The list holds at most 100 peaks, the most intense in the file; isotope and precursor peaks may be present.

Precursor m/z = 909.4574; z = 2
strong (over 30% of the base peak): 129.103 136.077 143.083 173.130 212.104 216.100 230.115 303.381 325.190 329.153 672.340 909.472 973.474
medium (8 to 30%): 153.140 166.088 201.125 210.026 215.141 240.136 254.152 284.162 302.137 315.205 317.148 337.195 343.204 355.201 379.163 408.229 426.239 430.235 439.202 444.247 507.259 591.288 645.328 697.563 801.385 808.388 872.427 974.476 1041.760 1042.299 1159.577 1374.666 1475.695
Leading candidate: AASLTNTSVTAEKSQYF (probable)
Molecular formula: C79H124N20O29 | Calculated monoisotopic mass: 1816.8843 Da | Precursor error: +8.8 ppm | Explained intensity: 72% | Cleavages seen: 11 of 16 | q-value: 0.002
Labelled peaks: 230.115 [b3]; 136.077 [imm(Y)]; 216.100 [internal TN]; 672.340 [y5]; 212.104 [b3-H2O]; 329.153 [y2]; 973.474 [y8]; 143.083 [b2]; 325.190 [b4-H2O]; 173.130 [internal SL-CO]; 872.427 [y7]; 201.125 [internal SL]; 1159.577 [y10]; 1374.666 [y12]; 801.385 [y6]; 426.239 [b5-H2O]; 444.247 [b5]; 379.163 [internal SQY]; 507.259 [internal KSQY]; 974.476 [y8 13C]; 1475.695 [y13]; 302.137 [internal TAE]; 317.148 [internal TNT]; 343.204 [b4]; 166.088 [y1]; 315.205 [a4]; 439.202 [y3-H2O]; 430.235 [internal LTNT]; 215.141 [internal LT]

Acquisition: Proteolysis: trypsin. The spectra come from Q Exactive HF, and fragmentation was by HCD.